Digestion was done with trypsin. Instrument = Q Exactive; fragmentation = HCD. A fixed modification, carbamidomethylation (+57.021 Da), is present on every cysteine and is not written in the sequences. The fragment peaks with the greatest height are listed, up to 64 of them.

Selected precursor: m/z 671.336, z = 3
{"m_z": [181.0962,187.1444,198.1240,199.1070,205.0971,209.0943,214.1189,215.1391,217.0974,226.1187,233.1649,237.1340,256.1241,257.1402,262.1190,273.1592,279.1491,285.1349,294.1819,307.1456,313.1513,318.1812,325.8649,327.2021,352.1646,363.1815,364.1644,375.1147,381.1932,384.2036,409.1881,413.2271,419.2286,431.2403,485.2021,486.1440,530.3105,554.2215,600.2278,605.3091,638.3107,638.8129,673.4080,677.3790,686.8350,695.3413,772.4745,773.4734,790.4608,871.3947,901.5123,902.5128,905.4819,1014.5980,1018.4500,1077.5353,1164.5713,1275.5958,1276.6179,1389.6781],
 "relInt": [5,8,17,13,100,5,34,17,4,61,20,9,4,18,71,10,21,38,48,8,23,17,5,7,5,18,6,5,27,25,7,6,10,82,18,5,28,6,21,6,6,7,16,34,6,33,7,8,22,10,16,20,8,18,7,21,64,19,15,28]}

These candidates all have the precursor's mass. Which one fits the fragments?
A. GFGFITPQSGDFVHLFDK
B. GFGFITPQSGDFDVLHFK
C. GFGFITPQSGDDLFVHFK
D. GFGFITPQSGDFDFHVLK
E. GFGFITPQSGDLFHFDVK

C, that is, GFGFITPQSGDDLFVHFK.

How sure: 99%
Annotated peaks: 205.0971 b2; 431.2403 y3; 262.1190 b3; 1164.5713 y10; 226.1187 int(PQ); 294.1819 y2; 285.1349 int(HF); 677.3790 y5; 695.3413 y12^2+; 530.3105 y4; 1389.6781 y12; 381.1932 a4; 384.2036 int(FVH); 313.1513 int(PQS); 790.4608 y6; 1077.5353 y9; 600.2278 int(PQSGDD); 1275.5958 y11-17; 485.2021 int(PQSGD); 257.1402 y4-17^2+; 215.1391 int(IT); 198.1240 int(PQ-28); 318.1812 int(GFI); 199.1070 int(TP); 419.2286 int(GFIT); 237.1340 int(VH); 905.4819 y7; 187.1444 int(IT-28); 638.8129 y11-17^2+ isotope; 409.1881 b4; 605.3091 b6-18; 686.8350 y12-17^2+; 638.3107 y11-17^2+; 413.2271 y3-18; 375.1147 int(SGDD); 181.0962 int(TP-18); 352.1646 int(FGF)